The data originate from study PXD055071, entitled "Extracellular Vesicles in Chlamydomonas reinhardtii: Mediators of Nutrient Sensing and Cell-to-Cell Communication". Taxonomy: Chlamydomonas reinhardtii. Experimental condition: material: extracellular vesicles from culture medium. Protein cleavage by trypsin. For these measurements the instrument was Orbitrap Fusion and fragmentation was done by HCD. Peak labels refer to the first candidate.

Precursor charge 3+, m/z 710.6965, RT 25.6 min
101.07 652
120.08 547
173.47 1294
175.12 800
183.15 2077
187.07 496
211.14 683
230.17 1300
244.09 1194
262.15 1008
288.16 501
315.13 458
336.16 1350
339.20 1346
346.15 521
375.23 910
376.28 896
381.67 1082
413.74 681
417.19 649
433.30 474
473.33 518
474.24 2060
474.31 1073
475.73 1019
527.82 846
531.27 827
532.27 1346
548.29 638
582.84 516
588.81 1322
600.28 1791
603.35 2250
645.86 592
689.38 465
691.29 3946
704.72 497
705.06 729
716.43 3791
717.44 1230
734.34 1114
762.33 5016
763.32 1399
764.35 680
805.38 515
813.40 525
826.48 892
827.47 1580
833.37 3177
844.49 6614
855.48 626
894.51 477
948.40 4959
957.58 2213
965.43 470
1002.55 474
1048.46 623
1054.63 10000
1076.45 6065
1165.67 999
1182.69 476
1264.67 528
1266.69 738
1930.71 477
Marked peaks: 175.12 (y1+), 262.15 (y2+), 375.23 (y3+), 474.31 (y4+), 603.35 (y5+), 716.43 (y6+), 844.49 (y7+), 957.58 (y8+), 1054.63 (y9+), 527.82 (y9++), 1182.69 (y10+), 474.24 (b2+), 531.27 (b3+), 691.29 (b4+), 762.33 (b5+), 833.37 (b6+), 948.40 (b7+), 1076.45 (b8+), 826.48 (y7-H2O+), 827.47 (y7-NH3+), 413.74 (y7-H2O++), 1165.67 (y10-NH3+), 582.84 (y10-H2O++), 734.34 (a5+), 805.38 (a6+), 1048.46 (a8+), 183.15 (PI-CO internal), 187.07 (AD internal), 211.14 (PI internal), 244.09 (DQ internal), 315.13 (ADQ internal), 339.20 (QPI internal), 101.07 (imm. Q), 230.17 (cleaved tag)
Matches:
- (tmt)-EN(deam)GC(cam)AADQPIQLEVLSR, 98%
Elemental formula: C86[13C]4H149N24[15N]O32S
Calculated mass: 2129.0626 Da
Precursor mass error: +2.4 ppm
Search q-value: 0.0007
Source protein: Uncharacterized protein (CHLRE_17g705000v5, A8IPQ9)
Position in protein: 431-447
Precursor neutral mass: 2129.068 Da
Order taken from the database: E1-N2